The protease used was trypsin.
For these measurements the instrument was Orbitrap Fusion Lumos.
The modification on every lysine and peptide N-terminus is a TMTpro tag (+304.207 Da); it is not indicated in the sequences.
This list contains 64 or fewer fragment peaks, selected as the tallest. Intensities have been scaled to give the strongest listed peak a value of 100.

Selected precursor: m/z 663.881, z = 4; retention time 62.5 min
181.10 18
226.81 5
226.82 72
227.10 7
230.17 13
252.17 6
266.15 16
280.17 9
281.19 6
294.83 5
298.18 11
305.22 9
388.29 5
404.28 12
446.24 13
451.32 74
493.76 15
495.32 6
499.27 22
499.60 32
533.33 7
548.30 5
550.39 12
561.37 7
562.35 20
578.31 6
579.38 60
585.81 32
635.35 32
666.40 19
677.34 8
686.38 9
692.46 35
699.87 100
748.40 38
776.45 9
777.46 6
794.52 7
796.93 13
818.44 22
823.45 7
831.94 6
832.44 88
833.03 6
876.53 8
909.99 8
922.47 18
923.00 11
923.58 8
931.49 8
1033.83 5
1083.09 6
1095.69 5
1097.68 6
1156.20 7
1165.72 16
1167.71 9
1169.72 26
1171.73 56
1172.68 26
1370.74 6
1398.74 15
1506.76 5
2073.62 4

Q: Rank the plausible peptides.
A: TGN[Deamidated]RHDLAVEPPAPTVLQK
Estimated confidence: 95%
Other contenders: nothing close

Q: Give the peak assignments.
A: 699.87 b10²⁺; 832.44 b13²⁺; 451.32 y1; 579.38 y2; 748.40 b11²⁺; 692.46 y3; 635.35 b9²⁺; 585.81 b8²⁺; 499.60 b11³⁺+i; 499.27 b11³⁺; 562.35 y2-NH3; 266.15 PPA internal; 1398.74 b10; 493.76 b6²⁺; 796.93 b12²⁺; 298.18 PTV internal; 280.17 PTV-H2O internal; 305.22 tag ion; 931.49 b15²⁺; 823.45 b13-H2O²⁺; 227.10 EP internal; 561.37 y2-H2O; 777.46 y12²⁺; 1370.74 a10; 495.32 y6²⁺; 578.31 b3